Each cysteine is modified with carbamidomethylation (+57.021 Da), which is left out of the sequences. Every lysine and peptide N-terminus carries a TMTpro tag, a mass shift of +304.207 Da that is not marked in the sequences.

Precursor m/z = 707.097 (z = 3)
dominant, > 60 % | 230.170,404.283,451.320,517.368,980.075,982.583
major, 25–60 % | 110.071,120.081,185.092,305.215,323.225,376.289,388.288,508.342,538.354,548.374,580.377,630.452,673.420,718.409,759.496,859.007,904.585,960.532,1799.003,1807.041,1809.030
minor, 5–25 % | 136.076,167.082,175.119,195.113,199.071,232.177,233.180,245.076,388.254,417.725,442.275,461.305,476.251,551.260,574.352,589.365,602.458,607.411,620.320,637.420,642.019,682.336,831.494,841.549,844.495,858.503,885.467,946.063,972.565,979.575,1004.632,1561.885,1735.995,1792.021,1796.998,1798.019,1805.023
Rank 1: VGQEIEVRPGIVSK - 99%
Modifications: only the fixed ones
Elemental formula: C82[13C]14H165N21[15N]4O27
Bonds covered: 10 of 13
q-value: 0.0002
Protein match: Eukaryotic translation initiation factor 2 subunit 3 (EIF2S3, P41091)
Protein's organism: Homo sapiens
Observed mass: 2118.269 Da
Explained peaks: 451.320 is y1 | 404.283 is b1 | 305.215 is intact tag | 718.409 is b4 | 580.377 is y8++ | 960.532 is b6 | 376.289 is a1 | 538.354 is y2 | 904.585 is y6 | 859.007 is y13++ isotope | 858.503 is y13++ | 461.305 is b2 | 831.494 is b5 | 637.420 is y3 | 589.365 is b3

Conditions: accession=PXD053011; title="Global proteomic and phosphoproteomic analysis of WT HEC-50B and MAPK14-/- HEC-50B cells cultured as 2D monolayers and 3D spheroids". The sample analysed here came from Homo sapiens. The study asks how 3D spheroid culture, which mimics malignant peritoneal effusion, changes the proteome and phosphoproteome of high grade endometrial carcinoma cells, and whether the kinase MAPK14 (p38a) is needed for these changes. Wild type and MAPK14 knockout HEC-50B cells were grown as 2D monolayers or 3D spheroids for 12 days in biological triplicate, then TMTpro 16plex labelled and pooled. These runs are the phosphopeptide-enriched fractions of the pooled plex. CSK lysis, reduction/alkylation, LysC/trypsin digestion, TMTpro 16plex labelling, pooling, high pH reversed-phase fractionation, Fe-NTA phosphopeptide enrichment; nanoLC on Aurora C18, 100 min gradient, Orbitrap Exploris 480 turboTMTpro, HCD. Sample details: strain: HEC-50B; material: cells; time: 12 days culture; extract: phosphopeptides (Fe-NTA enrichment); mixed conditions: wild type and MAPK14 knockout, 2D monolayer and 3D spheroid; fraction: 4. Digestion protease: trypsin. Fragmentation was carried out by HCD, with Orbitrap Exploris 480 as the instrument.